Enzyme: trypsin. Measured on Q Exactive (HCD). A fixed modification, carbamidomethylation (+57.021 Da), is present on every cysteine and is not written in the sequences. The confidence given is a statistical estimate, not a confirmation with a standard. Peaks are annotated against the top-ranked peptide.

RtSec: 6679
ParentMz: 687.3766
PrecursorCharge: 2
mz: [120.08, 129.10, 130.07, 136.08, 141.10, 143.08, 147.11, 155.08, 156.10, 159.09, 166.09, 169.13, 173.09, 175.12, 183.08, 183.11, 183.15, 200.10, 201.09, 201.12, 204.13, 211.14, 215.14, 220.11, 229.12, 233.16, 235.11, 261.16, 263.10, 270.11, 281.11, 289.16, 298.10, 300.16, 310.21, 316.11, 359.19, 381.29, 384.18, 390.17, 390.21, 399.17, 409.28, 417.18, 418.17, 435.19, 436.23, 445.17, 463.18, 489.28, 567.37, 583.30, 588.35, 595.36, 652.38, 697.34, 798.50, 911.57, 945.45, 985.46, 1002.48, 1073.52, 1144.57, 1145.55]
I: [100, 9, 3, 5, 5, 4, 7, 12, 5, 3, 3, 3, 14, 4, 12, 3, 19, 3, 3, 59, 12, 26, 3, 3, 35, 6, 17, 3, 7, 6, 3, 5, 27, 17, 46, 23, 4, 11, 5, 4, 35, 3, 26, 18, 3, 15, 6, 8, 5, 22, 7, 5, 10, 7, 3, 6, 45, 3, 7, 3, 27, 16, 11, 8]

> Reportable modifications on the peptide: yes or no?
No reportable modification.

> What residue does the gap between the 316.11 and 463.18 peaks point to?
Gap: 147.07 | Match: phenylalanine (F) | Residue mass: 147.07

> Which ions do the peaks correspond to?
y1 +K = 147.11; y2 +G = 204.13; y3 +W = 390.21; y4 +V = 489.28; y5 +V = 588.35; y7 +PI = 798.50; y8 +I = 911.57; b2 +EA = 201.09; b3 +D = 316.11; b4 +F = 463.18; y1-H2O = 129.10; b2-H2O = 183.08; b3-H2O = 298.10; b4-H2O = 445.17; a2 = 173.09; a4 = 435.19; int. PIV = 310.21; int. PIVV = 409.28; int. PIVVW = 595.36; int. PIVVWG = 652.38; Imm-F = 120.08; Imm-W = 159.09

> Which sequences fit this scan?
EADFIPIVVWGK, probability 99%
Likely interfering peptide: DIAAGFTNFFGGR/2 at m/z 686.84, with y1 = 175.12; b2 = 229.12; y3 = 289.16; b3 = 300.16; y4 = 436.23; y5 = 583.30; y6 = 697.34; y8 = 945.45; y9 = 1002.48; y10 = 1073.52